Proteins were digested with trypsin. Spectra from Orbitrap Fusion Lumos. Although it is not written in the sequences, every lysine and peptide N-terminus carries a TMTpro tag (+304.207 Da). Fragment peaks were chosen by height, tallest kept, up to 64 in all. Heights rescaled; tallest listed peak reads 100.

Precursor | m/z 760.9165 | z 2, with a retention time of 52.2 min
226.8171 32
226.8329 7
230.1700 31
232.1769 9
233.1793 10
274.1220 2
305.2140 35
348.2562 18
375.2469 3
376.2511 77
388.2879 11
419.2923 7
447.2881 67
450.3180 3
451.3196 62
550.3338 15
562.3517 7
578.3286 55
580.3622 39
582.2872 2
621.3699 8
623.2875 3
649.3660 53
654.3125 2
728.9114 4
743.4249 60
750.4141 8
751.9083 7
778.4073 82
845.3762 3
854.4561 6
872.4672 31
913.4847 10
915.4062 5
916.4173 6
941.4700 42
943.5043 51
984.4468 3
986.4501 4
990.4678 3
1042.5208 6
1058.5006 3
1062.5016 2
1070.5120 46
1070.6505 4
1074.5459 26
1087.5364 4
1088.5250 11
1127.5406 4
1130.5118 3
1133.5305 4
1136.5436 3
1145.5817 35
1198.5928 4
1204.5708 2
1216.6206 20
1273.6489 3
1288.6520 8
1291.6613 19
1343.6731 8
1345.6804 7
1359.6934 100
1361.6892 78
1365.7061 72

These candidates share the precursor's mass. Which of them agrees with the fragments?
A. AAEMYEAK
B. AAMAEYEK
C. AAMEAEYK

B fits best. Matching the b and y ions to the spectrum gives 6 for A, 14 for B and 10 for C.

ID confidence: 0.99
Annotated peaks: 451.32 y1 | 580.36 y2 | 743.42 y3 | 872.47 y4 | 943.50 y5 | 1074.55 y6 | 1145.58 y7 | 376.25 b1 | 447.29 b2 | 578.33 b3 | 649.37 b4 | 778.41 b5 | 941.47 b6 | 1070.51 b7 | 562.35 y2-H2O | 854.46 y4-H2O | 348.26 a1 | 419.29 a2 | 550.33 a3 | 621.37 a4 | 750.41 a5 | 1042.52 a7 | 751.91 p-H2O²⁺ | 274.12 internal-AMA | 305.21 whole tag